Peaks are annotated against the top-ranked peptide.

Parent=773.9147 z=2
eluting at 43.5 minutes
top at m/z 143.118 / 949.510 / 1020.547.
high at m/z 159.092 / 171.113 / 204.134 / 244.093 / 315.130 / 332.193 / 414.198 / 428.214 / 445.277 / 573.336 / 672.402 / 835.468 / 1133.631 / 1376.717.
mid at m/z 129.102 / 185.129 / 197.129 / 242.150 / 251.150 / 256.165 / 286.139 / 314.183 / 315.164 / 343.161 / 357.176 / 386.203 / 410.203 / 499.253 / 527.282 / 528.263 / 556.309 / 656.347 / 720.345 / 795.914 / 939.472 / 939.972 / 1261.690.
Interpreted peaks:
  204.134 y2 +GK
  332.193 y3 +Q
  445.277 y4 +L
  573.336 y5 +Q
  672.402 y6 +V
  835.468 y7 +Y
  949.510 y8 +N
  1020.547 y9 +A
  1133.631 y10 +L
  1261.690 y12 +GA
  1376.717 y13 +D
  171.113 b2 +AV
  286.139 b3 +D
  343.161 b4 +G
  414.198 b5 +A
  527.282 b6 +L
  129.102 y1-18
  314.183 y3-18
  315.164 y3-17
  556.309 y5-17
  143.118 a2
  386.203 a5
  185.129 internal AL
  242.150 internal QL
  244.093 internal DGA
  256.165 internal ALA
  357.176 internal DGAL
Peptide candidates: {"AVDGALANYVQLQGK": "99%"}
PTMs: none
Chemical formula: C68H111N19O22
Mass error: -0.2 ppm
Species: Cupriavidus necator
Precursor neutral mass: 1545.815 Da
Order not fixed by the main ion series: A1-V2, G14-K15

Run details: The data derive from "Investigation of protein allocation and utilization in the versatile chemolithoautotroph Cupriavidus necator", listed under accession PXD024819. Sampled organism(s): Cupriavidus necator H16. Sample conditions: strain: H16 (DSM 428); genome: GCA_000009285.2; material: whole cells; setting: chemostat steady state; medium: minimal medium, ammonium limitation (fructose carbon source); dilution rate: 0.20 per hour. Digestion enzyme: trypsin. Peptides were fragmented with HCD and the spectra were recorded on Q Exactive HF.